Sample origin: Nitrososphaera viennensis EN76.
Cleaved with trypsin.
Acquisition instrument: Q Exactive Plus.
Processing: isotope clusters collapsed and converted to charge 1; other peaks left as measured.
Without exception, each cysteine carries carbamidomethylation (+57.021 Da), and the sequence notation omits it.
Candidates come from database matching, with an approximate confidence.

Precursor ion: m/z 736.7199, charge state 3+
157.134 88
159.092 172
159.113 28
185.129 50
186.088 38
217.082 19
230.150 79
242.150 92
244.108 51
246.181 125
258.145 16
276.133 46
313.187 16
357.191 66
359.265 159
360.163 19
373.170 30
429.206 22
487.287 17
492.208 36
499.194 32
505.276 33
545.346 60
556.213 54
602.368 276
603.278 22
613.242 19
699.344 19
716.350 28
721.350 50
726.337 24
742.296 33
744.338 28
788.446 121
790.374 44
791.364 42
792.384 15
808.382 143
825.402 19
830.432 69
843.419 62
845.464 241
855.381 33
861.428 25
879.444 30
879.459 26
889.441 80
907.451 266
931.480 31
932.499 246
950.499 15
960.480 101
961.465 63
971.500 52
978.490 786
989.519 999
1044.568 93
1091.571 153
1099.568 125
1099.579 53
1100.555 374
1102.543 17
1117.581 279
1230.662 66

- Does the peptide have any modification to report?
  No reportable modification.

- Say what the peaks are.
  y2+: 246.181
y3+: 359.265
y4+: 545.346
y5+: 602.368
y6+: 788.446
y7+: 845.464
y8+: 932.499
y9+: 989.519
y10+: 1117.581
y11+: 1230.662
b2+: 230.150
b4+: 505.276
b6+: 721.350
b7+: 808.382
b8+: 907.451
b9+: 978.490
b10+: 1091.571
y10-H2O+: 1099.568
y10-NH3+: 1100.555
b7-H2O+: 790.374
b7-NH3+: 791.364
b8-H2O+: 889.441
b9-H2O+: 960.480
b9-NH3+: 961.465
a8+: 879.459
a9+: 950.499
internal-AI-CO: 157.134
internal-AI: 185.129
internal-QG: 186.088
internal-TD: 217.082
internal-IQ: 242.150
internal-GW: 244.108
internal-SVA: 258.145
internal-FQ: 276.133
internal-AIQ: 313.187
internal-GWL: 357.191
internal-DSVA: 373.170
internal-FQTD: 492.208
imm(W): 159.092

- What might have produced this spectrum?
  {"TKFQTDSVAIQGSGWGWLVK": "99%"}

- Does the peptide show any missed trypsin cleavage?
  Uncut after K2; total 1.

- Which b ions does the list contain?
  b2, b4, b6, b7, b8, b9 and b10.

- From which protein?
  Superoxide dismutase (sodA, A0A060HP82), residues 127 to 146.

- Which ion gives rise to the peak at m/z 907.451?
  At m/z 907.451 the ion is b8+, which denotes the first 8 residues (TKFQTDSV), charge 1+.